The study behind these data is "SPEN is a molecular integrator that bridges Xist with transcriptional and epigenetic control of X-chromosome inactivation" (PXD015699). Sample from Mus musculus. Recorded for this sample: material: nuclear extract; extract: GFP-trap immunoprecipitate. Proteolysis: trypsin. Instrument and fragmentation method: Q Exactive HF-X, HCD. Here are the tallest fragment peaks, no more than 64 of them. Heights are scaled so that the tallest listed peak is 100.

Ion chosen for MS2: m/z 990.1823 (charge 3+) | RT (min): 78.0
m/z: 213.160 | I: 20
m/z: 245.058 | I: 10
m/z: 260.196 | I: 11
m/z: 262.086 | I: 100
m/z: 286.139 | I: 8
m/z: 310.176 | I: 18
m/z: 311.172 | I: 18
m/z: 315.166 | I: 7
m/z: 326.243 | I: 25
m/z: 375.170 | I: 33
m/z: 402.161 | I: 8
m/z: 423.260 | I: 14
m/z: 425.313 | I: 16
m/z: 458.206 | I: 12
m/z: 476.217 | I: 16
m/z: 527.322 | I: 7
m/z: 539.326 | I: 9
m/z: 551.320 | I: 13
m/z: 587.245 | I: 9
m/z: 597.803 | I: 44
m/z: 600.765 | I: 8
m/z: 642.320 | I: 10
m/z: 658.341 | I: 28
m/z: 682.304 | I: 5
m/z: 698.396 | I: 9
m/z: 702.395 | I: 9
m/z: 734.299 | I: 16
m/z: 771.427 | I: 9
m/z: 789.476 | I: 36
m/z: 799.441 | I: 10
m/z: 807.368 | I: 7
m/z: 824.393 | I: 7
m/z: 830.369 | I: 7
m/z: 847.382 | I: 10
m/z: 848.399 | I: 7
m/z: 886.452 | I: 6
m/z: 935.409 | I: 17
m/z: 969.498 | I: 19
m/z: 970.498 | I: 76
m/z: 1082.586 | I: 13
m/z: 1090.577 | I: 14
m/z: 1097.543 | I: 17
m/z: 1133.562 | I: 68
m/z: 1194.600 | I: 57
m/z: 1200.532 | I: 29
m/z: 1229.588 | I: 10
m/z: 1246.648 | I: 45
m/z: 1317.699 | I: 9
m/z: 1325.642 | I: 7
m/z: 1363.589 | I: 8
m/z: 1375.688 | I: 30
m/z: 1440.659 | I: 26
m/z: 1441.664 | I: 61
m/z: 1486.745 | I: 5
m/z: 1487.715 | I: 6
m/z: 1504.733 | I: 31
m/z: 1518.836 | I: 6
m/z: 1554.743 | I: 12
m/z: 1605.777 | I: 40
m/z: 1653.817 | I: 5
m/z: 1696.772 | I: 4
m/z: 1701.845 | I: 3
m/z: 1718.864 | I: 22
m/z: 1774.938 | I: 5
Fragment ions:
260.196  y2
658.341  y6
771.427  y7
886.452  y8
1097.543  y10
1194.600  y11
597.803  y11^2+
1325.642  y12
213.160  b2
527.322  b5
1774.938  b16
First choice: IVSNLLGVEQDKLYAMPPNDIPEGDIK
Certainty: fairly high
Runners-up: none close
Mods: none | Elemental formula: C132H214N32O43S | Error: -0.4 ppm | Intensity explained: 17% | From protein: Steroid hormone receptor ERR2 (Esrrb, Q61539) | Residues: 212-238 | Taxon: Mus musculus | Neutral mass: 2967.525 Da
Another precursor seems to contribute: NM[Oxidation]LTEELYGNTFQLYK, 2+, precursor 990.47. Ions: b2 262.086, y2 310.176, b3 375.170, y3 423.260, b4 476.217, y4 551.320, b6 734.299, b7 847.382, y8 970.498, y9 1133.562, y10 1246.648, y11 1375.688, y12 1504.733, y13 1605.777, y14 1718.864